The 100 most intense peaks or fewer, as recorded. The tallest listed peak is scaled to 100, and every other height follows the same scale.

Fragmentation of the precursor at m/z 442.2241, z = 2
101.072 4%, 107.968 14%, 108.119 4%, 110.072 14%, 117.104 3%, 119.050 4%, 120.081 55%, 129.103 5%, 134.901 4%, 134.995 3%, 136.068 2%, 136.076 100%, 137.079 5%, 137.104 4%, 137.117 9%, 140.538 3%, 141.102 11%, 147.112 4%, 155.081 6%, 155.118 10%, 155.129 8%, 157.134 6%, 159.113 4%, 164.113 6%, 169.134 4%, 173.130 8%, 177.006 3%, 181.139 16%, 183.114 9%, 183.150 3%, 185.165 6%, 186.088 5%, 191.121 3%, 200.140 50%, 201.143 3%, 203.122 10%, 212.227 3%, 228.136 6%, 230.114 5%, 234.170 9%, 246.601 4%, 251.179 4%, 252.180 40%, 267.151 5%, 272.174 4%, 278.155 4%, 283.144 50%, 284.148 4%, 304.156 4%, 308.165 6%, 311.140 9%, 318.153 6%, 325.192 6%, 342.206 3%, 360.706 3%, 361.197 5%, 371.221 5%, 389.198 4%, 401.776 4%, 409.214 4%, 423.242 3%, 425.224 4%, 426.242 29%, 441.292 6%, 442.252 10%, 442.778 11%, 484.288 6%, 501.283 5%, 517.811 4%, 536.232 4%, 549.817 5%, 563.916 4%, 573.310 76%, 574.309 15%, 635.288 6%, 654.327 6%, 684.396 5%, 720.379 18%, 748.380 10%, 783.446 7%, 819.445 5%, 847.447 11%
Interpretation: YFFTGSR[Label:13C(6)]
How sure: 0.99
Elemental formula: C36[13C]6H56N10O11 | Calculated monoisotopic mass: 882.4331 Da | From protein: Elongator complex protein 2 (ELP2, Q6IA86) | Position in protein: 683-689 | Organism: Homo sapiens | Stretches of unproven order: G5-S6
Assigned peaks: imm. F at 120.08, imm. Y at 136.08, imm. Y 13C at 137.08, y(1)-NH3+ at 164.11, y(1)+ at 181.14, y(5)-H2O++ at 278.16, a(2)+ at 283.14, a(2)+ 13C at 284.15, y(3)-NH3+ at 308.17, b(2)+ at 311.14, y(3)+ at 325.19, y(4)-NH3+ at 409.21, y(4)+ at 426.24, y(5)+ at 573.31, y(5)+ 13C at 574.31, y(6)+ at 720.38

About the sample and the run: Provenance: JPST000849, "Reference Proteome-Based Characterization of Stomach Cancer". This one is from Homo sapiens. Conditions of this sample: strain: SNU-1; material: cells; health: stomach cancer; fraction: fraction 7. Cleaved with trypsin. How were the spectra acquired? On Q Exactive, using HCD.